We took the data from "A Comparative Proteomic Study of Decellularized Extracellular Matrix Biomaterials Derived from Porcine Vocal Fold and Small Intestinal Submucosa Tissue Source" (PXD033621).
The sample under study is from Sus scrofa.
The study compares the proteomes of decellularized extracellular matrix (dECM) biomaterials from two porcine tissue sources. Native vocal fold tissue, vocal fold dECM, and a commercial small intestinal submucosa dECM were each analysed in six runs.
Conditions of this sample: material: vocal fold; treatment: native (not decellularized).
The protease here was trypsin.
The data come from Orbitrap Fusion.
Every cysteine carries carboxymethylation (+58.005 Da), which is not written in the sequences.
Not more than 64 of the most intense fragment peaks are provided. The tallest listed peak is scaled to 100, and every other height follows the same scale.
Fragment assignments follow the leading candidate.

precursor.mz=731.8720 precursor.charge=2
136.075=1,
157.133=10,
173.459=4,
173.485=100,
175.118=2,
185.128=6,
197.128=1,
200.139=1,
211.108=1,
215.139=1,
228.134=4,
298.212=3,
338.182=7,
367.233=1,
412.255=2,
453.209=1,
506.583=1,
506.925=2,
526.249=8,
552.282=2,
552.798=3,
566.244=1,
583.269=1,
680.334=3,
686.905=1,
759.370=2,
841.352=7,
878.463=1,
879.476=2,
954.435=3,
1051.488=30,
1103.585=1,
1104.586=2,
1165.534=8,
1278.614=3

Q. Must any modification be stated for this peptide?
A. No, none to report.

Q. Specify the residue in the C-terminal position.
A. Residue: arginine (R).

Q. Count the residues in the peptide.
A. 12 residues long.

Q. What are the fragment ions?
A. 175.118 (y1 +R), 338.182 (y2 +Y), 453.209 (y3 +D), 552.282 (y4 +V), 680.334 (y5 +Q), 841.352 (y6 +C), 954.435 (y7 +L), 1051.488 (y8 +P), 526.249 (y8²⁺), 1165.534 (y9 +N), 583.269 (y9²⁺), 1278.614 (y10 +L), 185.128 (b2 +AI), 298.212 (b3 +L), 412.255 (b4 +N), 157.133 (a2), 200.139 (internal LN-CO), 228.134 (internal LN), 136.075 (immonium Y)

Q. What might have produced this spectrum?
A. AILNPLCQVDYR
Probability correct: 99%

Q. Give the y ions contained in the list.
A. y1, y2, y3, y4, y5, y6, y7, y8, y9 and y10.

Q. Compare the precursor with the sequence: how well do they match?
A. Since the calculated m/z is 731.8716, the error works out to +0.6 ppm.

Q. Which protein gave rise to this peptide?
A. Protein transport protein SEC23 (SEC23B, F1SBH2), residues 68 to 79 (other genes whose proteins hold it: 3).

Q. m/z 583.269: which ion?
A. The peak at m/z 583.269 is y9²⁺: the last 9 residues (NPLCQVDYR), charge 2+.